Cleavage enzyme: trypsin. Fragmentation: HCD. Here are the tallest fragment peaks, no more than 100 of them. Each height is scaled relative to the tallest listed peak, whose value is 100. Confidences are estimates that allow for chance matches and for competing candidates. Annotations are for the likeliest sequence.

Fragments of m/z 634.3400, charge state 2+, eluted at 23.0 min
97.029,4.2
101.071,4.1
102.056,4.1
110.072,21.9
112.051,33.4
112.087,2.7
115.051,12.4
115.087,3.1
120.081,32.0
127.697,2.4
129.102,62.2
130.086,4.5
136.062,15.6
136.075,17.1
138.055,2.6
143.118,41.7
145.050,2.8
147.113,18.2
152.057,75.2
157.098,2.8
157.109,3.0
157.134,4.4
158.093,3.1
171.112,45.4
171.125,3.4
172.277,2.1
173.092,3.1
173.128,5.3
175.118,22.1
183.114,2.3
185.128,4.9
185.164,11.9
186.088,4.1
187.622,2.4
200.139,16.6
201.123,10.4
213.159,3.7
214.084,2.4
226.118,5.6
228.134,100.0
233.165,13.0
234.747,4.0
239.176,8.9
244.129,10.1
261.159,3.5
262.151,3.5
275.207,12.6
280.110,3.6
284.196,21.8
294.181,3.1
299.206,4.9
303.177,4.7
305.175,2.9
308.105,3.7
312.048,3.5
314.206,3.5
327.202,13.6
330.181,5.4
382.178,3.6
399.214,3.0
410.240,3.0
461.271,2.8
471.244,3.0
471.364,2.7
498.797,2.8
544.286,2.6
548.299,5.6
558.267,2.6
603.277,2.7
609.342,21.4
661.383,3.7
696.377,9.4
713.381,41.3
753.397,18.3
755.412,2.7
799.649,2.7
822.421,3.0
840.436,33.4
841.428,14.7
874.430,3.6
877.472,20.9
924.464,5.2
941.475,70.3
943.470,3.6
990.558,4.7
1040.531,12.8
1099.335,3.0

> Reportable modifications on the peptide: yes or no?
Yes, the peptide bears carbamylation on the N-terminus.

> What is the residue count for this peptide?
Residue count: 12.

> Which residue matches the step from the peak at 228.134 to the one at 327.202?
A residue mass of 99.068, that of valine (V), matches the observed gap of 99.068.

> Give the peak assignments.
mz,ion
175.118,y1+ +R
262.151,y2+ +S
399.214,y3+ +H
609.342,y5+ +PL
696.377,y6+ +S
753.397,y7+ +G
840.436,y8+ +S
941.475,y9+ +T
471.244,y9++
1040.531,y10+ +V
115.051,b1+ +(carb)-A
228.134,b2+ +L
327.202,b3+ +V
157.109,y1-H2O+
158.093,y1-NH3+
382.178,y3-NH3+
822.421,y8-H2O+
924.464,y9-NH3+
410.240,b4-H2O+
200.139,a2+
299.206,a3+
314.206,int LVT
110.072,imm(H)
112.087,imm(R-NH3)

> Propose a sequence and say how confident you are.
(carb)-ALVTSGSPLHSR (confidence 99%)